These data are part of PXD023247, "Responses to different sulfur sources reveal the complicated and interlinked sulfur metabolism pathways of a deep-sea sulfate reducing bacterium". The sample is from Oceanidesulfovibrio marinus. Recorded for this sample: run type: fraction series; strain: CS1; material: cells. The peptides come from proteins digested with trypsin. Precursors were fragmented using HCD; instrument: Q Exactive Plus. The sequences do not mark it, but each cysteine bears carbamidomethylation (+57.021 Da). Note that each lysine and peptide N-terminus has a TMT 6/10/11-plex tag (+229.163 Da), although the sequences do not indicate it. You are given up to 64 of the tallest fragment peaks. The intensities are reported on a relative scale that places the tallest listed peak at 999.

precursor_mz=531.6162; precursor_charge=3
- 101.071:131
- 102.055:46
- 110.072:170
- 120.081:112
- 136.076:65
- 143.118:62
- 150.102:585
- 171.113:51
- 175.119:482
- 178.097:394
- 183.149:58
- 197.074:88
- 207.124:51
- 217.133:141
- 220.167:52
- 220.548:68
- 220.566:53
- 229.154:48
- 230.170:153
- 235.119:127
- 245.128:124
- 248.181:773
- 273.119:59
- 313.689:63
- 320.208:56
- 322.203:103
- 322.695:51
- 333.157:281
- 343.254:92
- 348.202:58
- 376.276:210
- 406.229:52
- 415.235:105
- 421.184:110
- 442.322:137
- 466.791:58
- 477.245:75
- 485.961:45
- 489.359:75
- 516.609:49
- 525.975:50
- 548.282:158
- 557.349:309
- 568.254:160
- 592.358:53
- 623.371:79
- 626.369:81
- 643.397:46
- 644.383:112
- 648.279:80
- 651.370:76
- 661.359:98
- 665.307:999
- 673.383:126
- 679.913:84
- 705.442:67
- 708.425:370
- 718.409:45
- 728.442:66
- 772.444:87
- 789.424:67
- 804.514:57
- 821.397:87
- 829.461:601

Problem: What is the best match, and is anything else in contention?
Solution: LVDSQGVPFMDR
Conf.: 99%

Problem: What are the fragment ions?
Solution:
175.119,y1
421.184,y3
568.254,y4
665.307,y5
333.157,y5++
821.397,y7
343.254,b1
442.322,b2
557.349,b3
644.383,b4
772.444,b5
829.461,b6
273.119,y2-NH3
648.279,y5-NH3
626.369,b4-H2O
217.133,int(PF-CO)
245.128,int(PF)
101.071,imm Q
120.081,imm F
230.170,cleaved tag

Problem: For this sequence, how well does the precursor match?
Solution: The calculated m/z is 531.6150, so the error is +2.3 ppm.

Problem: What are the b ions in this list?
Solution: b1, b2, b3, b4, b5 and b6.

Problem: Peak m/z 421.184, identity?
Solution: That peak, m/z 421.184, is y3: the last 3 residues (MDR), charge 1+.